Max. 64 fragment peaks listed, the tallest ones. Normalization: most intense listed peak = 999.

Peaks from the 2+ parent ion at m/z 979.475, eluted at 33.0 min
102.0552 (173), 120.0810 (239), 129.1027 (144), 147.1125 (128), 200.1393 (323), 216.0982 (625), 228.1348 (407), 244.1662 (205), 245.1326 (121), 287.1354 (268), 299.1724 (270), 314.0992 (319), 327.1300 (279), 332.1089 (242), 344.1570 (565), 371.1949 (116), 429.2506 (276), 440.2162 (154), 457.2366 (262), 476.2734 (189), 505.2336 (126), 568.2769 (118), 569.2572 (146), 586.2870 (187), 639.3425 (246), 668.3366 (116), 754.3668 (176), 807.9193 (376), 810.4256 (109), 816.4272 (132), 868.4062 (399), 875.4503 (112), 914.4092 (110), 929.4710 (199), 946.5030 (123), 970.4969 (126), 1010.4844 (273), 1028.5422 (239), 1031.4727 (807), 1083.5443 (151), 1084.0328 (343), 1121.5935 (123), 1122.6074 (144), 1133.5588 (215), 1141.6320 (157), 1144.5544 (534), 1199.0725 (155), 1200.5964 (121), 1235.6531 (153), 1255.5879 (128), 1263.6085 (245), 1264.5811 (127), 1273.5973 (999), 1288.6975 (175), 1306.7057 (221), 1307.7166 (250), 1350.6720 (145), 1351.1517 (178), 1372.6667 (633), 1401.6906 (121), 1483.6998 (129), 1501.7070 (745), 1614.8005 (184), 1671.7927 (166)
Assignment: TNAGIEVEIYNDYTVEK
ID confidence: very high
Intensity explained: 52%
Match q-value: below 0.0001
Protein: UspA domain-containing protein (Celly_2212, F0RFQ8)
Protein positions: 207-223
Order not fixed by the main ion series: T1-N2, T14-E16
Identified fragments:
- 102.0552: imm(E)
- 129.1027: y1-H2O+
- 147.1125: y1+
- 216.0982: b2+
- 287.1354: b3+
- 327.1300: b4-NH3+
- 344.1570: b4+
- 371.1949: internal AGIE
- 440.2162: b5-NH3+
- 457.2366: b5+
- 476.2734: y4+
- 568.2769: b6-H2O+
- 569.2572: b6-NH3+
- 586.2870: b6+
- 639.3425: y5+
- 754.3668: y6+
- 868.4062: y7+
- 1031.4727: y8+
- 1144.5544: y9+
- 1255.5879: y10-H2O+
- 1273.5973: y10+
- 1372.6667: y11+
- 1483.6998: y12-H2O+
- 1501.7070: y12+
- 1614.8005: y13+

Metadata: Species in the dataset: Cellulophaga lytica and Pseudosulfitobacter pseudonitzschiae. Cells harvested from RMAR agar plates, lysed in SDS/DTT buffer by sonication, digested using protein aggregation capture on microparticles; nano-LC (nLC1000) Orbitrap Exploris 480 data-dependent MS/MS, label-free quantification with MaxQuant. The sample: material: cells from agar colonies; medium: RMAR agar (1.2% agar). Protease used: trypsin. Measured on Orbitrap Exploris 480 (HCD).